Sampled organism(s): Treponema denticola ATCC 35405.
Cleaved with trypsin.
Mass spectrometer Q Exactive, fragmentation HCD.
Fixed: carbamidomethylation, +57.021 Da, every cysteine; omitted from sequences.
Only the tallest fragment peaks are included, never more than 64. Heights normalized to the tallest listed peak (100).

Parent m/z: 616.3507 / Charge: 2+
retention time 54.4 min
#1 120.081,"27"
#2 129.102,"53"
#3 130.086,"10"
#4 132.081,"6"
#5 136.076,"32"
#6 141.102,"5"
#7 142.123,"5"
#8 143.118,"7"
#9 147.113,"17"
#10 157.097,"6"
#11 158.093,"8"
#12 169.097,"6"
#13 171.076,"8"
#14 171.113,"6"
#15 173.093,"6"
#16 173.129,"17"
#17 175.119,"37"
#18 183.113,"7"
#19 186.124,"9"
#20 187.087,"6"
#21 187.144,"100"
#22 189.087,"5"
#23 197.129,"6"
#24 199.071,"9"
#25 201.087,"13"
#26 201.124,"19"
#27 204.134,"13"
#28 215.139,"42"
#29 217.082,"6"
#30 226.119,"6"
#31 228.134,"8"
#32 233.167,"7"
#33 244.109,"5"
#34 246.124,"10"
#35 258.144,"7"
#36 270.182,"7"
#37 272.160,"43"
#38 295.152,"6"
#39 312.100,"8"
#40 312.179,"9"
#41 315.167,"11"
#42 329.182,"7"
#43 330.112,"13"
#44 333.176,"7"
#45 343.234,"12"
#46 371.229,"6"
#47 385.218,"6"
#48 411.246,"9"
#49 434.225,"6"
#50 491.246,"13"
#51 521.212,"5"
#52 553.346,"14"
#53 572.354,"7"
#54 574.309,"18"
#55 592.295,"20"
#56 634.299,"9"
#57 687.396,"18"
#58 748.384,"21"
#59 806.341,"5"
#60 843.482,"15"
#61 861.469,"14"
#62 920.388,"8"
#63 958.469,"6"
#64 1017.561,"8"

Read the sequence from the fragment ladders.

Neutral precursor mass: 1230.687 Da, from m/z 616.3507 at charge 2+.

y series (read from the C-terminus; start 19.018, water plus a proton):
y1 147.113: +128.095 = K
y2 204.134: +57.021 = G
y3 333.176: +129.042 = E
y4 434.225: +101.049 = T
y5 491.246: +57.021 = G
y6 592.295: +101.049 = T
y? 748.384: +156.089 = a gap, perhaps R, or G + V
y? 861.469: +113.085 = L/I
y? 1017.561: +156.092 = a gap, perhaps R, or G + V
Remaining mass between the last y ion and MH+: 214.13 = a gap, perhaps L/I + T

b ladder as read from the N-terminus, with a proton (1.007) as the base:
b2 215.139: +214.132 = a gap, perhaps L/I + T
b3 272.160: +57.021 = G
b4 371.229: +99.069 = V

From these steps alone: [214.132]GVL[156.089]TGTEGK. L stands for leucine or isoleucine, which have the same mass.

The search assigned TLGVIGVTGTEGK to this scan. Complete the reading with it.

214.132: TL, 214.132 by calculation
156.089: GV, 156.090 by calculation
The whole peptide comes to 1230.682 Da, against 1230.687 measured.

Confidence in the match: near certain
Assigned peaks: y1-H2O 129.102 | y1-NH3 130.086 | y1 147.113 | y2-H2O 186.124 | a2 187.144 | b2-H2O 197.129 | y2 204.134 | b2 215.139 | int. GVT 258.144 | int. LGV 270.182 | b3 272.160 | y3-H2O 315.167 | y3 333.176 | a4 343.234 | b4 371.229 | y4 434.225 | y5 491.246 | y6 592.295 | y8 748.384 | y9 861.469 | y11 1017.561
Likely also present: ESMAEVNEDGVIYVHR, charge 3, m/z 616.63; its peaks: y1 175.119 | b2 217.082 | y2 312.179 | y3 411.246 | y4 574.309 | y5 687.396 | y7 843.482